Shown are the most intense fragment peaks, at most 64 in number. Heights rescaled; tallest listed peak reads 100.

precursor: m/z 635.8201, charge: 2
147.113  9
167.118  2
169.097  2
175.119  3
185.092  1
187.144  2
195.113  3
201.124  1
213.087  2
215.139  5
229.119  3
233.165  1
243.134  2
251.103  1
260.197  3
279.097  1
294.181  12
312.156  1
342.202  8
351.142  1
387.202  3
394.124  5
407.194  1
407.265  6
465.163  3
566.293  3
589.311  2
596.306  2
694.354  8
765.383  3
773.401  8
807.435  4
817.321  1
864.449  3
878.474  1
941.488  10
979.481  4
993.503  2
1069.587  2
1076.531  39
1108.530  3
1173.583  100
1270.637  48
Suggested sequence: PPPDVEGMTSLK
Match probability: 0.99
Chemical formula: C55H91N13O19S
Theoretical neutral mass: 1269.6275 Da
Error: -1.4 ppm
Taxon: Mus musculus
Fragment annotation: 147.113 is y_1; 167.118 is a_2; 185.092 is int(PD-28); 195.113 is b_2; 201.124 is int(SL); 213.087 is int(PD); 229.119 is int(VE); 260.197 is y_2; 312.156 is int(PDV); 407.194 is b_4; 765.383 is y_7; 864.449 is y_8; 979.481 is y_9; 1076.531 is y_10; 1173.583 is y_11; 1270.637 is precursor

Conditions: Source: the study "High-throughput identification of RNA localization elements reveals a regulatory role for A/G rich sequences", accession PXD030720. The sample comes from Mus musculus. The proteins were cleaved with trypsin. For these measurements the instrument was Q Exactive HF. Fragment peaks have been charge-reduced to 1+ wherever their charge could be determined.